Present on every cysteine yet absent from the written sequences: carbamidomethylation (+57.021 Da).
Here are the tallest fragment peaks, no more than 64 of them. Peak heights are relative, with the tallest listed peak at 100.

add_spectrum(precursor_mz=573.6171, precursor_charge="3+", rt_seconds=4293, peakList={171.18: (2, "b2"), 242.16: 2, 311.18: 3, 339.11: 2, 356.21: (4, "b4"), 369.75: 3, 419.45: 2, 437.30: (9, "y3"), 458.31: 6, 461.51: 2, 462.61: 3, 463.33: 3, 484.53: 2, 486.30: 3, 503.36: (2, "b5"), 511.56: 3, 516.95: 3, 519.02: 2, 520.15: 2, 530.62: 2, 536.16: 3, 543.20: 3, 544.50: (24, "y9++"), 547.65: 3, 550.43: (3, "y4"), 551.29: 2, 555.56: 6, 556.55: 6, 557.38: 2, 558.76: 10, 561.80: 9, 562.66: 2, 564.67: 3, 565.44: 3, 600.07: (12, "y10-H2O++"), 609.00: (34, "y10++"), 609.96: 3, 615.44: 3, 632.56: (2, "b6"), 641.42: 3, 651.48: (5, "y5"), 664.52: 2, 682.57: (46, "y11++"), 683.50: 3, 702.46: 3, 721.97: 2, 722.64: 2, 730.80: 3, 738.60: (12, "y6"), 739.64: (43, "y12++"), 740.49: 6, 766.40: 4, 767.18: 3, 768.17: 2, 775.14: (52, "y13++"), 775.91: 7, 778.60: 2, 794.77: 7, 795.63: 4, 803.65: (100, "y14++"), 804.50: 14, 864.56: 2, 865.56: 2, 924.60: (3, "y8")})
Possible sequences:
* LGANFEYSVSTLHDR[Label:13C(6)15N(4)] (0.99)
Modified residues: a heavy SILAC label on R15
Monoisotopic mass: 1717.8299 Da
Precursor error: -0.3 ppm
Matched intensity: 67%
Cleavages seen: 11 of 14
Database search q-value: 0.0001
Protein match: Elongation factor G (fusA, A6QEJ9)
Residues: 140-154
Protein's organism: Staphylococcus aureus
Precursor neutral mass: 1717.829 Da

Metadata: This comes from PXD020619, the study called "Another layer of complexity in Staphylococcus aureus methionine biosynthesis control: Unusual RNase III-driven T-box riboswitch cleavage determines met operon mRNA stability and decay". Biological source: Staphylococcus aureus subsp. aureus str. Newman. Digestion enzyme: trypsin. Precursors were fragmented using CID. Fragment m/z values are accurate only to about 0.5.